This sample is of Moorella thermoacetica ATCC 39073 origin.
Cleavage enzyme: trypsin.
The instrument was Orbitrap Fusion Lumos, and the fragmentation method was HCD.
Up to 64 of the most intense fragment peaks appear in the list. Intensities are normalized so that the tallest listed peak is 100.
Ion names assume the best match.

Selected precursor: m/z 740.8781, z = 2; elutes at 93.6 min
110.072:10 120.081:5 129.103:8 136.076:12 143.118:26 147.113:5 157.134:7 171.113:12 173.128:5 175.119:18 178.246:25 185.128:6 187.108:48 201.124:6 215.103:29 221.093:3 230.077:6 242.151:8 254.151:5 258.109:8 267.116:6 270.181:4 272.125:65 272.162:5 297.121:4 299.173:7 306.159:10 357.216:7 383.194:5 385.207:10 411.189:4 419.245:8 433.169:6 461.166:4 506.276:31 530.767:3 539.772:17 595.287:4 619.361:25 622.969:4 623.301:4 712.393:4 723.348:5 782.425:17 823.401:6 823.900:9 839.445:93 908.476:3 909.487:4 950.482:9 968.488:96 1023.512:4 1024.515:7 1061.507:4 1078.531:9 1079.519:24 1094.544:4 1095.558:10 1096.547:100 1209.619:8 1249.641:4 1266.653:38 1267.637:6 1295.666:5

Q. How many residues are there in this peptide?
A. 13 residues long.

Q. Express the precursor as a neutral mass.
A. That works out to 1479.742 Da: (m/z − 1.00728) × 2.

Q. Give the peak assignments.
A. y1 +R at 175.119; y2 +M at 306.159; y3 +I at 419.245; y4 +S at 506.276; y5 +L at 619.361; y6 +Y at 782.425; y7 +G at 839.445; y8 +E at 968.488; y9 +Q at 1096.547; y11 +GL at 1266.653; b2 +DV at 215.103; b3 +G at 272.125; b4 +L at 385.207; y8-H2O at 950.482; y9-H2O at 1078.531; y9-NH3 at 1079.519; y9-H2O^2+ at 539.772; a2 at 187.108; a4 at 357.216; internal GL-CO at 143.118; internal GL at 171.113; internal LS-CO at 173.128; internal LS at 201.124; internal GY at 221.093; internal LQ at 242.151; internal QE at 258.109; internal VGL at 270.181; internal GLQ at 299.173; imm. Y at 136.076

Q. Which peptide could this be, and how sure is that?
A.
- DVGLQEGYLSIMR [firm]

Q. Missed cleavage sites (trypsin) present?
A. No.

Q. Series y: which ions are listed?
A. y1, y2, y3, y4, y5, y6, y7, y8, y9 and y11.

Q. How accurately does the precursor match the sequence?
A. Calculated m/z: 740.8769; error: +1.7 ppm.